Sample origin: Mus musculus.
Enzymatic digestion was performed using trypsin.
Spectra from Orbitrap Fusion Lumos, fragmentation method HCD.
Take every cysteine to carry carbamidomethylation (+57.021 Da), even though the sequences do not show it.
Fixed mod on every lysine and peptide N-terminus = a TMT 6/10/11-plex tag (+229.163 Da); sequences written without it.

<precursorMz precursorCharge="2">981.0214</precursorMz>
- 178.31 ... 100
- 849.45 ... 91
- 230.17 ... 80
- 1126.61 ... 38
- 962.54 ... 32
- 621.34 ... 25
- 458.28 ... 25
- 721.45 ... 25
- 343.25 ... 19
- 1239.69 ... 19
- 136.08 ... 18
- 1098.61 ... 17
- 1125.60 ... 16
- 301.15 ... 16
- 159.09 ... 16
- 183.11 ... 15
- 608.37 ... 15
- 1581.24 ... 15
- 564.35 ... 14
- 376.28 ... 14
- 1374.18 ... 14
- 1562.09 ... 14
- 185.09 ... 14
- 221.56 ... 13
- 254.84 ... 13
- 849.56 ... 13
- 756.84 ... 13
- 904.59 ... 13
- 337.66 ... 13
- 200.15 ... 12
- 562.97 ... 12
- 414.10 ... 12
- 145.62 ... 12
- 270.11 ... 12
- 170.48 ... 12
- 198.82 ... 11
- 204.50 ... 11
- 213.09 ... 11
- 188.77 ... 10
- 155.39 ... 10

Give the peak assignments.
y(3) +PQG: 301.15
b(1) +L: 343.25
b(2) +D: 458.28
b(3) +Y: 621.34
b(5) +LD: 849.45
b(6) +L: 962.54
b(7) +Y: 1125.60
imm. Y: 136.08
imm. W: 159.09
whole tag: 230.17

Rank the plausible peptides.
LDYLDLYLVHWPQG (prob. 99%)

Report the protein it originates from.
Aldo-keto reductase family 1 member B7 (Akr1b7, P21300), residues 102 to 115.

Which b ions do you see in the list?
b1, b2, b3, b5, b6 and b7.

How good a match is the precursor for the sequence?
Theoretical m/z 981.0221; mass error -0.8 ppm.

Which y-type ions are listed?
y3.